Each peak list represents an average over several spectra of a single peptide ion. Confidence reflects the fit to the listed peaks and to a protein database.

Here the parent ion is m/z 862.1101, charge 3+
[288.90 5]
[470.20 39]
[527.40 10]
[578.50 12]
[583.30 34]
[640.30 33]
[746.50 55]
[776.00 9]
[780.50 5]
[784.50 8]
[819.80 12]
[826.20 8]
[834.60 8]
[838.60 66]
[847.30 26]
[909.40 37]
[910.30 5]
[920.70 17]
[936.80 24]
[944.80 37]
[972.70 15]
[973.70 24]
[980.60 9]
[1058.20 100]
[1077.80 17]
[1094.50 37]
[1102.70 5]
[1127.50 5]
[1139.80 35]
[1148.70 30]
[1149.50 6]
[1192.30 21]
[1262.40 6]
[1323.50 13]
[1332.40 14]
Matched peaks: y3 = 470.20; y4 = 583.30; y5 = 746.50; y6 = 909.40; y7 = 980.60; y8 = 1094.50; y11 = 1323.50; y17 2+ = 944.80; b4 = 527.40; b5 = 640.30; b11 = 1148.70; b17 2+ = 838.60; b20 2+ = 1058.20; b21 2+ = 1139.80; y6 M+1 = 910.30; b11 M+1 = 1149.50
Peptide: VTYYIGGPALILASANAYYIYC[Carbamidomethyl]K
Probability correct: 99%
Alternative assignments: none
Mods: carbamidomethylation on C22
Formula: C123H182N26O33S

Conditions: Sample origin: Schizosaccharomyces pombe. Method used for fragmentation: CID. Fragments were measured at unit resolution, so match them within 0.5 m/z.